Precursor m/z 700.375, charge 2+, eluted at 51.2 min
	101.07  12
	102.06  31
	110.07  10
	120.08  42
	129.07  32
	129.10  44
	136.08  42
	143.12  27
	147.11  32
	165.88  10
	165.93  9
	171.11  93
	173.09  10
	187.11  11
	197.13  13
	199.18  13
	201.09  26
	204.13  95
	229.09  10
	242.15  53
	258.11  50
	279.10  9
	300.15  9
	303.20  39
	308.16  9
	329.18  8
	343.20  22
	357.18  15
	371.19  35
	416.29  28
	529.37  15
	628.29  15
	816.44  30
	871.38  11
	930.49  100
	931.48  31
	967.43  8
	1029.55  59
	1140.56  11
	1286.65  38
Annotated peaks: 147.11 [y1 +K] | 204.13 [y2 +G] | 303.20 [y3 +V] | 416.29 [y4 +L] | 529.37 [y5 +L] | 816.44 [y8 +DGD] | 930.49 [y9 +N] | 1029.55 [y10 +V] | 1286.65 [y13 +GAE] | 171.11 [b2 +IG] | 242.15 [b3 +A] | 371.19 [b4 +E] | 871.38 [b9] | 129.10 [y1-H2O] | 187.11 [y2-NH3] | 967.43 [b10-NH3] | 143.12 [a2] | 343.20 [a4] | 101.07 [int(GA-CO)] | 129.07 [int(GA)] | 173.09 [int(AE-CO)] | 201.09 [int(AE)] | 258.11 [int(GAE)] | 300.15 [int(AEV)] | 357.18 [int(GAEV)] | 102.06 [immonium E]
Best match: IGAEVNDGDLLVGK
How sure: 0.99
Alternatives: nothing close
Molecular formula: C60H102N16O22; Cleavages seen: 11 of 13; Organism: Bacillus amyloliquefaciens; Measured neutral mass: 1398.735 Da

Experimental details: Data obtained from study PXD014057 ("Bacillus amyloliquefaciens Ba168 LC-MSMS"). Sampled organism(s): Bacillus amyloliquefaciens. Culture supernatant proteins precipitated with ammonium sulfate, FASP digestion with trypsin, C18 desalting; nanoLC-MS/MS on C18 (60 min gradient) with Q Exactive, positive mode, data-dependent top10 HCD. Recorded for this sample: strain: Ba168 (CGMCC 6462); material: culture supernatant proteins; medium: inorganic nitrogen medium (glucose, ammonium sulfate); time: 72 h; extract: ammonium sulfate precipitate, tryptic digest. Proteolysis: trypsin. Source instrument: Q Exactive.